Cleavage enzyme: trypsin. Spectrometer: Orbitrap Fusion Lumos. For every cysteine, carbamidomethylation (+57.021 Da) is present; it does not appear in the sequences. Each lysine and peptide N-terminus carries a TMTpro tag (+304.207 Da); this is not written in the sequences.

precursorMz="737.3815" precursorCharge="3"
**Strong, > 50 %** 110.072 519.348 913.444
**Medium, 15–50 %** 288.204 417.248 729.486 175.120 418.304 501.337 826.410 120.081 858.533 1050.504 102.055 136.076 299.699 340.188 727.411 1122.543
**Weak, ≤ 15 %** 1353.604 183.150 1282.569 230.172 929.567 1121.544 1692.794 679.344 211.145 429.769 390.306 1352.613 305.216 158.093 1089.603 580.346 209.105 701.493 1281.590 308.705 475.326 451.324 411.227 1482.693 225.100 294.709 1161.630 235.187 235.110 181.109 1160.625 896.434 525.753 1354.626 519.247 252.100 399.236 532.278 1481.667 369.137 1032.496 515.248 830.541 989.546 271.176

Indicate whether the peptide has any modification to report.
None.

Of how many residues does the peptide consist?
16 residues in total.

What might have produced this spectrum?
1) LTPLEACAHSFFDELR (confidence 0.99)

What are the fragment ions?
y1 at 175.120, y2 at 288.204, y3 at 417.248, y4 at 532.278, y5 at 679.344, y6 at 826.410, y7 at 913.444, y8 at 1050.504, y8++ at 525.753, y9 at 1121.544, y10 at 1281.590, y11 at 1352.613, y12 at 1481.667, b1 at 418.304, b2 at 519.348, b4 at 729.486, b5 at 858.533, b6 at 929.567, b7 at 1089.603, b8 at 1160.625, y1-NH3 at 158.093, y2-NH3 at 271.176, y3-H2O at 399.236, y4-NH3 at 515.248, y8-H2O at 1032.496, b2-H2O at 501.337, a1 at 390.306, a4 at 701.493, int AH-CO at 181.109, int PL-CO at 183.150, int AH at 209.105, int PL at 211.145, int HS at 225.100, int SF at 235.110, int PLE at 340.188, int CAH at 369.137, int PLEA at 411.227, imm E at 102.055, imm H at 110.072, imm F at 120.081, whole tag at 305.216, y9 13C at 1122.543, b8 13C at 1161.630

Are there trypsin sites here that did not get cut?
There are none.

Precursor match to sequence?
Calculated m/z 737.3794 implies an error of +2.9 ppm.

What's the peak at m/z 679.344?
m/z 679.344, ion y5, the last 5 residues (FDELR), charge 1+.